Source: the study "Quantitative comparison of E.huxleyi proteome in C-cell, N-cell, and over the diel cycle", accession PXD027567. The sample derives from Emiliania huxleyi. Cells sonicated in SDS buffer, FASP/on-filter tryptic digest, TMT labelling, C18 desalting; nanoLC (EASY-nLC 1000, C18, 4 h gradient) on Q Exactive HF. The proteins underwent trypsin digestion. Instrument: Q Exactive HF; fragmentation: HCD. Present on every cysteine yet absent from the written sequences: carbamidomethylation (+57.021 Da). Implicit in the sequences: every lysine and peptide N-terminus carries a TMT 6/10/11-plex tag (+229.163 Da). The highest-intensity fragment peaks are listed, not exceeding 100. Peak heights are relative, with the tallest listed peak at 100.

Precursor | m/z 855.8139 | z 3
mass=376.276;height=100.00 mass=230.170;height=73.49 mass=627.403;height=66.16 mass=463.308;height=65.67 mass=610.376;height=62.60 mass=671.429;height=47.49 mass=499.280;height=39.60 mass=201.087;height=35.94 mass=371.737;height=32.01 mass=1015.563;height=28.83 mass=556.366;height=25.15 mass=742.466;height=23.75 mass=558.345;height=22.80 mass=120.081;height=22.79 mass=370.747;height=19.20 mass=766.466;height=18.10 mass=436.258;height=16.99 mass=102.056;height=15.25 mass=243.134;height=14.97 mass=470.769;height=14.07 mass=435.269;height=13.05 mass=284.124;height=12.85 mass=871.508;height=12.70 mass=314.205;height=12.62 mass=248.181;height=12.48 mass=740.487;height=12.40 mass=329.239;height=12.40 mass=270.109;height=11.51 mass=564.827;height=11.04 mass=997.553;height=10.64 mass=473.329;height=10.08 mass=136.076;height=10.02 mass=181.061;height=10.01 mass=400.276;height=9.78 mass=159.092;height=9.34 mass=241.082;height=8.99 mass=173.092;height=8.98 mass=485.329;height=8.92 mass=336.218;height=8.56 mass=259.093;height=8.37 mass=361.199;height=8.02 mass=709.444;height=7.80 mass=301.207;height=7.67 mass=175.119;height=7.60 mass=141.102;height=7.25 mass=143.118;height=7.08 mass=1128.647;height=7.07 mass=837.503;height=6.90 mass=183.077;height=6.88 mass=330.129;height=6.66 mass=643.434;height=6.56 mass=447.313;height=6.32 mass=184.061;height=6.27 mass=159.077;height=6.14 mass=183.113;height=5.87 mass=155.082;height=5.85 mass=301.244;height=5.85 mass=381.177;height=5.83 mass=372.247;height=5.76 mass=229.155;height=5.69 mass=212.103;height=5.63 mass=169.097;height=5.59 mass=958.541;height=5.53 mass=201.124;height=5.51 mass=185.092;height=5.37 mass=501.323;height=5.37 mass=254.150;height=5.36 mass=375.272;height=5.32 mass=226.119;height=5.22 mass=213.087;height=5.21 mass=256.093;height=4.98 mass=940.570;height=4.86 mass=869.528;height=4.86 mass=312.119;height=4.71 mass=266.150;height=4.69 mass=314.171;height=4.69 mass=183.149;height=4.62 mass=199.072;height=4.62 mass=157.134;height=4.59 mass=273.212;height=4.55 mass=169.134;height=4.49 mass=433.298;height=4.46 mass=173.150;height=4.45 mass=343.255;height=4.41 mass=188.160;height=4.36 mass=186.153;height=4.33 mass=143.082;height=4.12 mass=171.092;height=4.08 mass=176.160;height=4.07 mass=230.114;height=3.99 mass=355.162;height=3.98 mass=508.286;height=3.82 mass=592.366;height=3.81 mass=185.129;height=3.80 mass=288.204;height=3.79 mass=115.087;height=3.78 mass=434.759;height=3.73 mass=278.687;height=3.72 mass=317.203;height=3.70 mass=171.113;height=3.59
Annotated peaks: y1 at 376.276; whole tag at 230.170; y2 at 463.308; y3 at 610.376; b5 at 671.429; b9 at 1015.563; b6 at 742.466; b4 at 558.345; immonium F at 120.081; y5 at 766.466; immonium E at 102.056; b7 at 871.508; int(LLS) at 314.205; b1 at 329.239; b9-H2O at 997.553; a3 at 473.329; b2 at 400.276; y4 at 709.444; b10 at 1128.647; y6 at 837.503; int(AEE) at 330.129; a5 at 643.434; a1 at 301.244; int(ATG-H2O) at 212.103; b8 at 958.541; b3 at 501.323; int(AEE-H2O) at 312.119; int(LAE) at 314.171; int(ATG) at 230.114; y3-H2O at 592.366
Peptide call: VATGLAESGLLSAAEEAGVFSK
Match confidence: 0.99
Molecular formula: C108[13C]8H191N25[15N]2O37 | Theoretical neutral mass: 2564.4103 Da | Bond coverage: 16 of 21 | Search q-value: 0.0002 | Precursor neutral mass: 2564.420 Da | Residues whose order the peaks leave open: L11-E16